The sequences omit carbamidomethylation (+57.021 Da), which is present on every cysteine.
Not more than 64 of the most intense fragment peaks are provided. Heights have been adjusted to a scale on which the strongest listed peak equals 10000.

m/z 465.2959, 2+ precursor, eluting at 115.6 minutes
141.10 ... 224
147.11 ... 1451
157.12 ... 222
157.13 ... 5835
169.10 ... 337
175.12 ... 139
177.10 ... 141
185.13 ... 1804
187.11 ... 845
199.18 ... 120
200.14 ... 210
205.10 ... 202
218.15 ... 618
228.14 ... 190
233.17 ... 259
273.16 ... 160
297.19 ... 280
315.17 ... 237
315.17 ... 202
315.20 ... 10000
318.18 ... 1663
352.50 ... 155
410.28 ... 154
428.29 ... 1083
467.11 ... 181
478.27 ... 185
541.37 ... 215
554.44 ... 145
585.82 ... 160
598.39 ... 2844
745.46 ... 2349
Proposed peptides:
#1 ALFGIIPAK, secure, 99%
PTMs: none
Calculated monoisotopic mass: 928.5746 Da
Precursor error: +2.9 ppm
Explained intensity: 90%
Cleavages seen: 7 of 8
Protein: Cytochrome c domain-containing protein (B9G79_13990, A0A1Z3NAV9)
Protein positions: 27-35
Precursor neutral mass: 928.577 Da
Assignments:
mz,ion
141.10,PA-CO internal
147.11,y1
157.13,a2
169.10,PA internal
177.10,FG-CO internal
185.13,b2
200.14,y2-H2O
205.10,FG internal
218.15,y2
297.19,y3-H2O
315.20,y3
318.18,LFG internal
410.28,y4-H2O
428.29,y4
541.37,y5
598.39,y6
745.46,y7

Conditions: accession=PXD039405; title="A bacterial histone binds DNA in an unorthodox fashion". The proteins underwent trypsin digestion. Fragmentation: HCD.